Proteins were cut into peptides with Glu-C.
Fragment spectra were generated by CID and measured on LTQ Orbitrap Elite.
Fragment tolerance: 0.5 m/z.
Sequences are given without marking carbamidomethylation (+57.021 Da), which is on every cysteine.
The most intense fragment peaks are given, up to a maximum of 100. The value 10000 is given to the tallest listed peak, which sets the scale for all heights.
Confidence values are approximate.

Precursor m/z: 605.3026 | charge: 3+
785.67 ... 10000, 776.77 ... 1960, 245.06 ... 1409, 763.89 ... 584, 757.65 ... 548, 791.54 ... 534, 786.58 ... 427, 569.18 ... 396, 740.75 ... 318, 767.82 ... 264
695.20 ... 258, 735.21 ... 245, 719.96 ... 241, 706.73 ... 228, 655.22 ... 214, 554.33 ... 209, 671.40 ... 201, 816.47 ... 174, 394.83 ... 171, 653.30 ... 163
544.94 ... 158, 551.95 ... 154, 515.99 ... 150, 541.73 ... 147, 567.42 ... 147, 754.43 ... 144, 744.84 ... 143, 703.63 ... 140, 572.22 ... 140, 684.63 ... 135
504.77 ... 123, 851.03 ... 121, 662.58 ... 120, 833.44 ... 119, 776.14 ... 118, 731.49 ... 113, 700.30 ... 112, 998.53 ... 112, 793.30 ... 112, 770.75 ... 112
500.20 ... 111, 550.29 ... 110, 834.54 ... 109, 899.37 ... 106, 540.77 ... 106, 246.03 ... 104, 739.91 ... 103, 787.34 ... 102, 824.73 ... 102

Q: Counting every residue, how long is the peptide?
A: Residue count: 16.

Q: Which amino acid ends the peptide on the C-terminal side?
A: E (glutamate).

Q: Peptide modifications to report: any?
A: None.

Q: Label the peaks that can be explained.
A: 245.06 -> y2 +PE, 671.40 -> y6, 706.73 -> y13++, 735.21 -> b13++, 785.67 -> b14++ +T, 554.33 -> b5-H2O

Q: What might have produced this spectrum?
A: MNRLGMIVDLSHTTPE (confident)

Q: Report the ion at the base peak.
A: m/z 785.67, ion b14++, the first 14 residues (MNRLGMIVDLSHTT), charge 2+.

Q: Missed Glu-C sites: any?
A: No missed sites.

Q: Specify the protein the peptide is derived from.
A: Uncharacterized dipeptidase C3A11.10c (SPAC3A11.10c, O14124), residues 239 to 254.